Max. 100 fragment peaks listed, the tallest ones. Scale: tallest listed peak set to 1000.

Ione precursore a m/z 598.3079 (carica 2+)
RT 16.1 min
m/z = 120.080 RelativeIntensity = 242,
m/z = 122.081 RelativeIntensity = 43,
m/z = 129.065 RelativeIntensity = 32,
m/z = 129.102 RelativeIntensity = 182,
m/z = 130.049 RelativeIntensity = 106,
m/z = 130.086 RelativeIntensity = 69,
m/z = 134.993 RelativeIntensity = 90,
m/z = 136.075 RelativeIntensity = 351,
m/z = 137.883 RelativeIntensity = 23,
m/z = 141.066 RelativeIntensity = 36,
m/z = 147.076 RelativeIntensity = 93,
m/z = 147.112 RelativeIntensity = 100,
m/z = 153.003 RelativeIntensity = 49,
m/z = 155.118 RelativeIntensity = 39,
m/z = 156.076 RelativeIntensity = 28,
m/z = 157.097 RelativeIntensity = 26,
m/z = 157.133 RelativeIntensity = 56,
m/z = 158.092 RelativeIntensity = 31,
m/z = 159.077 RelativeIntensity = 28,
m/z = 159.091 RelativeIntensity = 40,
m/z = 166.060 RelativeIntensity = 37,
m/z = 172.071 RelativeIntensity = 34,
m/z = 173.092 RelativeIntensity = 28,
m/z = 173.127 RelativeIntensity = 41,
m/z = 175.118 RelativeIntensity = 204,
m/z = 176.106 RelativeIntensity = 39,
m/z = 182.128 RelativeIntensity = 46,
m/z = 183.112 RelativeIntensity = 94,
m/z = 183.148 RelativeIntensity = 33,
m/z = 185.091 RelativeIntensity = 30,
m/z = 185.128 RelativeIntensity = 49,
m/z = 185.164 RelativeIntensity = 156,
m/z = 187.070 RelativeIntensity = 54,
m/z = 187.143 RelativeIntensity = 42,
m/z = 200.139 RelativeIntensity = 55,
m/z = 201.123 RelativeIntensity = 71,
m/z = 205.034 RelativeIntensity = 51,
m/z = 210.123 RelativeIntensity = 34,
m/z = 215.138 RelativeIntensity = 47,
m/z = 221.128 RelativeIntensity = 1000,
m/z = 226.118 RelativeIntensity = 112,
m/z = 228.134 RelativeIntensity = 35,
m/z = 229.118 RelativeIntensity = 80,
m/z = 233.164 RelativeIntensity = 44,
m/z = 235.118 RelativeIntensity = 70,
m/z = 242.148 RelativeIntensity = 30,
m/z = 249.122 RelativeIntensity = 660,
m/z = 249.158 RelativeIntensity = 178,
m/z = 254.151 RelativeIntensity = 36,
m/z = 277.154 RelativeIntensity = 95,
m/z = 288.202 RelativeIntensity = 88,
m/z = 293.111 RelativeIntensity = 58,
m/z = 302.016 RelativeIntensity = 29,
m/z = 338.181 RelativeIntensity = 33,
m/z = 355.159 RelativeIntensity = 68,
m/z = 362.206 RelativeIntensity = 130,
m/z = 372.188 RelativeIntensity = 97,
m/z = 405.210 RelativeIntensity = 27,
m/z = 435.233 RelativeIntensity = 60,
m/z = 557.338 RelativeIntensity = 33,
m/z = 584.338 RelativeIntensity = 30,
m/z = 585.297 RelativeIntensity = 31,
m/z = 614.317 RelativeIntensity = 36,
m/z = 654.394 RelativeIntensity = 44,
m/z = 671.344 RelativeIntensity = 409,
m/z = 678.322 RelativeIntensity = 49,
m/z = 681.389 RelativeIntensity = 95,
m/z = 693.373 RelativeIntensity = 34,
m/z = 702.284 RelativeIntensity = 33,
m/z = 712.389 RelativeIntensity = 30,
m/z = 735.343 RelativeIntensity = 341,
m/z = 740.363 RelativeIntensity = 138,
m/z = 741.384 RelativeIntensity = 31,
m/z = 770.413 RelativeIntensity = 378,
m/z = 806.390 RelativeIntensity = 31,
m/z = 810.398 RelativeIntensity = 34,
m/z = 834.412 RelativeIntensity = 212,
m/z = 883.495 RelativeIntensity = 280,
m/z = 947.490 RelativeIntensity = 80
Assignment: TFLVGNM(+15.99)EIR
Estimated confidence: 95%
Modifications: oxidation on M7; Molecular formula: C52H86N14O16S; Precursor mass error: -4.6 ppm; Share of listed intensity explained: 51%; Bonds covered: 6 of 9; Protein: Cartilage intermediate layer protein 1 (Cilp, Q66K08)
Identified fragments: 120.080 is immonium F, 158.092 is y1-NH3, 175.118 is y1, 221.128 is a2, 249.122 is b2, 288.202 is y2, 362.206 is b3, 671.344 is y6-CH4SO, 678.322 is y5, 735.343 is y6, 770.413 is y7-CH4SO, 834.412 is y7, 883.495 is y8-CH4SO, 947.490 is y8

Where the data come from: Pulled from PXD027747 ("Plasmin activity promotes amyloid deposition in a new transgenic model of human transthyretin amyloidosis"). The sample was sourced from Mus musculus. Congo red positive areas laser capture microdissected from formalin-fixed paraffin sections, Zwittergent/EDTA extraction, DTT reduction, trypsin digestion; nanoLC Easy-Spray C18 on Q Exactive Plus, HCD top 10. Enzyme: trypsin. The fragmentation method was HCD.